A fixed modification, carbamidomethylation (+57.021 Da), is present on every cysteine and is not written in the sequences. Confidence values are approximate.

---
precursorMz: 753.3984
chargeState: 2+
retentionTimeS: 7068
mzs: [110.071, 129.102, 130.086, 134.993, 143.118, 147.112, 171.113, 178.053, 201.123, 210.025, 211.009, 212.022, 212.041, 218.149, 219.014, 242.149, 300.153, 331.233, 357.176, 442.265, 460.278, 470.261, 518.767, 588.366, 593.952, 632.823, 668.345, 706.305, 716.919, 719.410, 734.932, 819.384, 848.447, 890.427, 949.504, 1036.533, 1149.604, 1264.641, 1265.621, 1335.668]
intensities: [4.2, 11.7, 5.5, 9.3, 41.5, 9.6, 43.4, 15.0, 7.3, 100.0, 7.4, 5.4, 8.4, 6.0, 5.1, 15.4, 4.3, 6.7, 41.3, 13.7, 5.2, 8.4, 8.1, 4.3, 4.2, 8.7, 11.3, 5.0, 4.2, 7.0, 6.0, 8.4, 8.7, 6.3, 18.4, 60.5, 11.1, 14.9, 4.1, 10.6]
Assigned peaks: 147.112 -> y1, 218.149 -> y2, 331.233 -> y3, 460.278 -> y4, 588.366 -> y5, 719.410 -> y6, 848.447 -> y7, 949.504 -> y8, 1036.533 -> y9, 518.767 -> y9²⁺, 1149.604 -> y10, 1264.641 -> y11, 632.823 -> y11²⁺, 1335.668 -> y12, 668.345 -> y12²⁺, 171.113 -> b2, 242.149 -> b3, 357.176 -> b4, 470.261 -> b5, 129.102 -> y1-H2O, 130.086 -> y1-NH3, 201.123 -> y2-NH3, 442.265 -> y4-H2O, 143.118 -> a2, 300.153 -> internal LAD
Peptide call: GLADISTEMKELAK
Posterior probability: 0.99
Not ruled out: -
PTMs: none; Calculated monoisotopic mass: 1504.7807 Da; Precursor error: +1.0 ppm; Explained intensity: 67%; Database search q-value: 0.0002

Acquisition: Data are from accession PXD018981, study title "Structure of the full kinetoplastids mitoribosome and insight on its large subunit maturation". The study covers Leishmania tarentolae and Trypanosoma cruzi cruzi. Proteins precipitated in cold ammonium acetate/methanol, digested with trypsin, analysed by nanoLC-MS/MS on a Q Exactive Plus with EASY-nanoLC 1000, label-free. The proteins underwent trypsin digestion.